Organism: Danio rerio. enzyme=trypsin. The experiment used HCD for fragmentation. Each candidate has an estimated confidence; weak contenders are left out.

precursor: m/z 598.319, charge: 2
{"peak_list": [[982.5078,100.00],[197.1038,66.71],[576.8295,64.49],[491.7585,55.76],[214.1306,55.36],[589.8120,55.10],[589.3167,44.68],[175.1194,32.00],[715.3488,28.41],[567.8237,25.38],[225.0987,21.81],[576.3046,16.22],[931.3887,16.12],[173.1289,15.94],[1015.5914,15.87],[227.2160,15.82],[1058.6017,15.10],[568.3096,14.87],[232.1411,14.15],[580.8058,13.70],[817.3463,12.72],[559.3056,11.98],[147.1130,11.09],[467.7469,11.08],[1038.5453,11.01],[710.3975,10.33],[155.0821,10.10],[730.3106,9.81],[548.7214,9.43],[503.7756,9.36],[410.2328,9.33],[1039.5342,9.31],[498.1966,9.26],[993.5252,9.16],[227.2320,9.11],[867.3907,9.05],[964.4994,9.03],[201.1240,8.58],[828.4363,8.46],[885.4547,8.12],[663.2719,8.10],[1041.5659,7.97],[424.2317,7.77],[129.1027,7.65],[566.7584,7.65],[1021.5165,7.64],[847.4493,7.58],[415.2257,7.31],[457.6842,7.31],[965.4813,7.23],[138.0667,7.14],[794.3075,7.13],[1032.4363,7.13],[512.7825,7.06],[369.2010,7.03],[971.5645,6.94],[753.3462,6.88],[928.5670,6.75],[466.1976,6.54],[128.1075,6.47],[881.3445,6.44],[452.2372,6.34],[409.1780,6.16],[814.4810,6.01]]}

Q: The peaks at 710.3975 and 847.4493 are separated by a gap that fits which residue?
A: Gap 137.0518: histidine (H), residue mass 137.0589.

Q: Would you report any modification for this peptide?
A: Negative.

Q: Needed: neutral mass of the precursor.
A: 1194.623 Da. Working: subtract the proton mass 1.00728 from the m/z, then multiply by 2.

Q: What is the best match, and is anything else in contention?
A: GRPGIGATHSSR [almost certain]

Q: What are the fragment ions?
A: 155.0821 int. PG, 175.1194 y1, 197.1038 b2-NH3, 214.1306 b2, 225.0987 int. HS, 415.2257 b9-H2O²⁺, 424.2317 b9²⁺, 467.7469 b10²⁺, 491.7585 y10²⁺, 589.3167 prec-H2O²⁺, 589.8120 prec-NH3²⁺, 710.3975 b8, 715.3488 y7, 828.4363 y8, 847.4493 b9, 885.4547 y9, 964.4994 y10-H2O, 965.4813 y10-NH3, 982.5078 y10, 993.5252 a11, 1021.5165 b11